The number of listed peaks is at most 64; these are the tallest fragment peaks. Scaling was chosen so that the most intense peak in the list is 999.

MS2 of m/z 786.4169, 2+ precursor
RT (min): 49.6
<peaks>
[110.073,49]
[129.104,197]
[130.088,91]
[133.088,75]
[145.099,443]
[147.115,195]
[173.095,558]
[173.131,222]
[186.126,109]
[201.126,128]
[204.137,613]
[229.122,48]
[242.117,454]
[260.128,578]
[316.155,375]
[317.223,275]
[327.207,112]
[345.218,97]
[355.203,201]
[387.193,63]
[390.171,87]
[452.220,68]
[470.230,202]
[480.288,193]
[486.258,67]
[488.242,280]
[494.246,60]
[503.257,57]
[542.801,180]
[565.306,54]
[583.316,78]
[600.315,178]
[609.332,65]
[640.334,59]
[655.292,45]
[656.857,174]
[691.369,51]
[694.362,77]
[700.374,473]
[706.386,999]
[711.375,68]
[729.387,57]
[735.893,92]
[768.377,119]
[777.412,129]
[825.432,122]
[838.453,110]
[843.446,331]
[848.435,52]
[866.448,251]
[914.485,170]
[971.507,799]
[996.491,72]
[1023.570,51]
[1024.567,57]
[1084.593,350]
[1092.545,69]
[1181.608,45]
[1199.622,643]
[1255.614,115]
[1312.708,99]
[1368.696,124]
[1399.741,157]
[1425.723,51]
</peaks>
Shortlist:
1) TASIDLGAHPEYLGK	confident
Theoretical neutral mass: 1570.7991 Da
Error: +12.8 ppm
Bond coverage: 14 of 14
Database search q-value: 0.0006
Taxon: Carnobacterium divergens
Termini: one end was not made by the enzyme
Fragment matches:
110.073 immonium H
129.104 y1-H2O
130.088 y1-NH3
145.099 a2
147.115 y1
173.095 b2
173.131 internal SI-CO
186.126 y2-H2O
201.126 internal SI
204.137 y2
229.122 internal ID
242.117 b3-H2O
260.128 b3
316.155 internal SID
317.223 y3
355.203 b4-H2O
387.193 internal ASID
390.171 internal PEY
470.230 b5-H2O
480.288 y4
486.258 y9++
488.242 b5
503.257 internal PEYL
542.801 y10++
583.316 b6-H2O
600.315 y11++
609.332 y5
640.334 b7-H2O
656.857 y12++
691.369 y13-H2O++
700.374 y13++
706.386 y6
711.375 b8-H2O
729.387 b8
735.893 y14++
777.412 prec-H2O++
825.432 y7-H2O
838.453 a9
843.446 y7
848.435 b9-H2O
866.448 b9
914.485 y8
971.507 y9
1084.593 y10
1092.545 b11
1181.608 y11-H2O
1199.622 y11
1255.614 b12
1312.708 y12
1368.696 b13
1399.741 y13
1425.723 b14

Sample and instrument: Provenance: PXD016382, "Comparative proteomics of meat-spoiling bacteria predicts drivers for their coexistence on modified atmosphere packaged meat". Experimental condition: material: bacterial cells; medium: meat simulation medium; time: exponential growth phase. The digesting enzyme was trypsin. Note that the data were acquired on Q Exactive HF-X with HCD fragmentation.